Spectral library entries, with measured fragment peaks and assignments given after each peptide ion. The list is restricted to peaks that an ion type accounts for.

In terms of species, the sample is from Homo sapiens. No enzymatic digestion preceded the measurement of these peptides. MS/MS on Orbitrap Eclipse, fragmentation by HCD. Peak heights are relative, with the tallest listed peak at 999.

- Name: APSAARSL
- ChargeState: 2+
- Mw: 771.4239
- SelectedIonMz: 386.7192
mz | I | Annotation
:-: | :-: | :-:
141.102 | 182 | a2
169.097 | 82 | b2
238.119 | 27 | b3-H2O
256.129 | 20 | b3
342.195 | 21 | y7-H2O++
351.201 | 278 | y7++
358.210 | 23 | y3-NH3
375.236 | 23 | y3
446.273 | 120 | y4
517.310 | 281 | y5
586.331 | 49 | y6-H2O
604.342 | 999 | y6
//
Confidence: 99%